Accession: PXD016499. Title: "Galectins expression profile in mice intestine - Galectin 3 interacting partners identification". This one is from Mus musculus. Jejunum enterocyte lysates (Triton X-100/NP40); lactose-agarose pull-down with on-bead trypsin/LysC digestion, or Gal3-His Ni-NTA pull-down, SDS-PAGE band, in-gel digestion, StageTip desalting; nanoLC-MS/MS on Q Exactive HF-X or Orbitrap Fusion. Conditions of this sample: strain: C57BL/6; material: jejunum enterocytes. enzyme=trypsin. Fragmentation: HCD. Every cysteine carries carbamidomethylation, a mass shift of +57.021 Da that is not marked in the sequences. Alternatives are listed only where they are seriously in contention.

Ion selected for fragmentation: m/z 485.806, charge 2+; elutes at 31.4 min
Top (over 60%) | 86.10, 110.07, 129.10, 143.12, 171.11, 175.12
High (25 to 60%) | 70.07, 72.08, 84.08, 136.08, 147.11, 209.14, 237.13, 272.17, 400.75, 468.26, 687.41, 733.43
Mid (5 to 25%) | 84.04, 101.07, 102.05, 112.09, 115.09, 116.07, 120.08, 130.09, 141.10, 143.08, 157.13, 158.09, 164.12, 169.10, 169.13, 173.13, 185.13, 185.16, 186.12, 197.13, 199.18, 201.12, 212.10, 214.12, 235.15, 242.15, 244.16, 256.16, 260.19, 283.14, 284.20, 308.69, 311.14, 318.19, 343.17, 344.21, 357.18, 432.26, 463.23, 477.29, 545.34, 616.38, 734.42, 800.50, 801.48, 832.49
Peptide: AVLAALKER
Reliability: 0.99
Mods: none
Calculated mass: 969.5971 Da
Matched intensity: 49%
Bonds covered: 6 of 8
Source protein: Valine--tRNA ligase (Vars1, Q9Z1Q9)
Taxon: Mus musculus
Measured neutral mass: 969.597 Da
Residues the ladder does not order: A1-V2, K7-E8
Peak assignments: 175.12 y1; 432.26 y3; 545.34 y4; 616.38 y5; 308.69 y5^2; 687.41 y6; 344.21 y6^2; 800.50 y7; 400.75 y7^2; 171.11 b2; 284.20 b3; 158.09 y1-NH3; 143.12 a2; 477.29 precursor-NH3^2; 115.09 int. AA-CO; 143.08 int. AA; 157.13 int. LA-CO; 185.13 int. LA; 256.16 int. LAA; 72.08 immonium V; 84.04 immonium E-H2O; 84.08 immonium K-NH3; 86.10 immonium L/I; 102.05 immonium E; 112.09 immonium R-NH3